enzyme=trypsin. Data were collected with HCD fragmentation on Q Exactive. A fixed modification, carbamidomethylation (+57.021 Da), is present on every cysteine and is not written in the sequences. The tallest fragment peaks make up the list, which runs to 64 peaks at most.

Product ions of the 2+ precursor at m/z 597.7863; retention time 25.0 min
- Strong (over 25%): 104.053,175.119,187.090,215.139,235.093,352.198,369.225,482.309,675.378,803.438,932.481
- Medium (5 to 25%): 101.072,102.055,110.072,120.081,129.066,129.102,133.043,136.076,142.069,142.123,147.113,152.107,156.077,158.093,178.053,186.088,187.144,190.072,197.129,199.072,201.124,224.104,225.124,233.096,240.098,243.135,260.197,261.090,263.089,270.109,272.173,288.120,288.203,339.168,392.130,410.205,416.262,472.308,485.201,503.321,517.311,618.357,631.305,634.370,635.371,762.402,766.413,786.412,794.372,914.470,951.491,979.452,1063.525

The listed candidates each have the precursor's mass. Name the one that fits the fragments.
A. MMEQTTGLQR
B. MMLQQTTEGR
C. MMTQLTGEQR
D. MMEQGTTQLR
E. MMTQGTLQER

Choice D (MMEQGTTQLR).

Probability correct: 99%
Peak labels: Imm-Q = 101.07 | Imm-E = 102.06 | Imm-M = 104.05 | y1-NH3+ = 158.09 | y1+ = 175.12 | a2+ = 235.09 | b2+ = 263.09 | y2+ = 288.20 | b3+ = 392.13 | y3+ = 416.26 | y4+ = 517.31 | y5+ = 618.36 | y6+ = 675.38 | y7-NH3+ = 786.41 | y7+ = 803.44 | y8-H2O+ = 914.47 | y8+ = 932.48 | y9+ = 1063.53